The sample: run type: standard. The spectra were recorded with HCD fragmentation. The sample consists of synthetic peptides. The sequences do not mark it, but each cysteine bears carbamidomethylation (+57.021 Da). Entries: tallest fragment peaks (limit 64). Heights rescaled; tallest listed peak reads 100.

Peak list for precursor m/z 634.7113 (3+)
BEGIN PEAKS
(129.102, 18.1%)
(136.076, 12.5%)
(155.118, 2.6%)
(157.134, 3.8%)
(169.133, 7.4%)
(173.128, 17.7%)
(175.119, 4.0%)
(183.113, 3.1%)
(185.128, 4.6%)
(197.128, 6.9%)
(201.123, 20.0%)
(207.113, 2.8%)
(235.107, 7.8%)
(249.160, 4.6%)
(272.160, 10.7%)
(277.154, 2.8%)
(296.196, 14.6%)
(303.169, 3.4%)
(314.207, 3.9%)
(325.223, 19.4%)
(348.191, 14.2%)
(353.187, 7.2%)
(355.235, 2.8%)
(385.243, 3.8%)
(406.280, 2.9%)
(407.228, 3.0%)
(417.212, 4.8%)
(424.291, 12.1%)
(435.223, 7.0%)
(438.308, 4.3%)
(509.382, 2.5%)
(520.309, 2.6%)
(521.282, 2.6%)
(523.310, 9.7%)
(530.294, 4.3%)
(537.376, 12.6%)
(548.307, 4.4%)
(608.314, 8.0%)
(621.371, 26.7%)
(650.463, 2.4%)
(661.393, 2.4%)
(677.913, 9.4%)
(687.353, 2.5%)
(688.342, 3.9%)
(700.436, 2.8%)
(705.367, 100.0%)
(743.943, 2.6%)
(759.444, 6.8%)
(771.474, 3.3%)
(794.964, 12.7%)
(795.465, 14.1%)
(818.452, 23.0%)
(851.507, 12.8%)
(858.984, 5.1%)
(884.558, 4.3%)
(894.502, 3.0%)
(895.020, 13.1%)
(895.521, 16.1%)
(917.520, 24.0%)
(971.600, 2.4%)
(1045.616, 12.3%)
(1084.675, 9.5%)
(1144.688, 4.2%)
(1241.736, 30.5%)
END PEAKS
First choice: LSLAYLPVKVIPSQAFR (high)
Modifications: none
Molecular formula: C91H148N22O22
Monoisotopic mass: 1901.1139 Da
Bonds covered: 14 of 16
Stretches of unproven order: Q14-F16
Ions assigned:
175.119	y1
521.282	y4
608.314	y5
705.367	y6
353.187	y6^2+
818.452	y7
917.520	y8
1045.616	y9
523.310	y9^2+
1144.688	y10
1241.736	y11
621.371	y11^2+
677.913	y12^2+
759.444	y13^2+
794.964	y14^2+
851.507	y15^2+
895.020	y16^2+
201.123	b2
314.207	b3
385.243	b4
548.307	b5
661.393	b6
1084.675	b10
687.353	y6-H2O
688.342	y6-NH3
183.113	b2-H2O
296.196	b3-H2O
530.294	b5-H2O
173.128	a2
520.309	a5
157.134	int LA-CO
169.133	int PV-CO
185.128	int LA
197.128	int PV
207.113	int AY-CO
235.107	int AY
249.160	int YL-CO
272.160	int SLA
277.154	int YL
325.223	int PVK
348.191	int LAY
424.291	int PVKV
435.223	int SLAY
438.308	int LPVK
537.376	int PVKVI
136.076	Imm-Y
795.465	y14^2+ iso1
895.521	y16^2+ iso1